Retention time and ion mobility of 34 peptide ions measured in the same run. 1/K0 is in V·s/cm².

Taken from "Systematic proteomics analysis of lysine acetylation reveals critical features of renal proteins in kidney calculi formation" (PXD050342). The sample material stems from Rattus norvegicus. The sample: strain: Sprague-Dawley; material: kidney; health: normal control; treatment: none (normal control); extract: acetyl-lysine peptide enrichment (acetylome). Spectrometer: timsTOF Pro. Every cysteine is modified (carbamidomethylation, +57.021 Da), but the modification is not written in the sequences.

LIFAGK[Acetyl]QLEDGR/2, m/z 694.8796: 37.3 min, 1/K0 0.998
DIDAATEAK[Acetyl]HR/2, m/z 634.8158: 11.2 min, 1/K0 0.990
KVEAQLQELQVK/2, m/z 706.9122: 22.3 min, 1/K0 1.025
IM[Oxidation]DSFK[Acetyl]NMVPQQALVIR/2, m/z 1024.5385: 49.6 min, 1/K0 1.212
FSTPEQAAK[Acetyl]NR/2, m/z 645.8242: 15.1 min, 1/K0 0.950
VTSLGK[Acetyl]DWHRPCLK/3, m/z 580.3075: 23.1 min, 1/K0 0.856
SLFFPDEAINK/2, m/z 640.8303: 43.6 min, 1/K0 0.950
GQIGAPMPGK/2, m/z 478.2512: 15.4 min, 1/K0 0.825
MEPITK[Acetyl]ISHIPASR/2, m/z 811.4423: 32.7 min, 1/K0 1.091
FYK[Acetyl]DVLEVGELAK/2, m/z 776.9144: 48.7 min, 1/K0 1.083
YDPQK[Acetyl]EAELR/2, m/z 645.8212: 18.8 min, 1/K0 0.985
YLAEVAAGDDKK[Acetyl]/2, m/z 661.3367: 19.9 min, 1/K0 0.982
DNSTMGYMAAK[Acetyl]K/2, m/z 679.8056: 22.5 min, 1/K0 0.963
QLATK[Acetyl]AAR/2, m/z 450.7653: 16.1 min, 1/K0 0.810
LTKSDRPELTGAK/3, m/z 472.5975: 12.5 min, 1/K0 0.798
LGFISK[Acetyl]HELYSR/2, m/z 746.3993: 34.0 min, 1/K0 1.070
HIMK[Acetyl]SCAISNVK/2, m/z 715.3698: 17.5 min, 1/K0 1.058
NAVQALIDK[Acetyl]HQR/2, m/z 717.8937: 26.9 min, 1/K0 1.062
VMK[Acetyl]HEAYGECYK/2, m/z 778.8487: 11.3 min, 1/K0 1.054
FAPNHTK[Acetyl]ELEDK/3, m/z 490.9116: 12.9 min, 1/K0 0.769
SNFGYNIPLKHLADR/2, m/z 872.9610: 31.4 min, 1/K0 1.127
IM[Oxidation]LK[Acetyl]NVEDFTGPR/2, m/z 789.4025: 39.8 min, 1/K0 1.052
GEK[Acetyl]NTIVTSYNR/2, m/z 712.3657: 19.8 min, 1/K0 0.998
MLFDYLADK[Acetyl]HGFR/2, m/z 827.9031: 48.7 min, 1/K0 1.128
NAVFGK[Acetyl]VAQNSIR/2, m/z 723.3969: 31.0 min, 1/K0 1.083
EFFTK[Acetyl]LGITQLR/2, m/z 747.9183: 51.5 min, 1/K0 1.044
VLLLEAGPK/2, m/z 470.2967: 32.3 min, 1/K0 0.834
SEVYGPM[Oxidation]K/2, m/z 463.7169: 8.7 min, 1/K0 0.825
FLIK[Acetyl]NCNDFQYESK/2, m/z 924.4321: 36.9 min, 1/K0 1.152
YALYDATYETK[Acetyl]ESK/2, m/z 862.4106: 29.8 min, 1/K0 1.118
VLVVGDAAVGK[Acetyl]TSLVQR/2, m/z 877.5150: 41.2 min, 1/K0 1.150
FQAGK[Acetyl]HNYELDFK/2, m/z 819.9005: 28.9 min, 1/K0 1.090
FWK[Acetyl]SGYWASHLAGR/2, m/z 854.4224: 40.0 min, 1/K0 1.180
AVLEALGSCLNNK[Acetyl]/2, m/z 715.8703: 44.4 min, 1/K0 1.029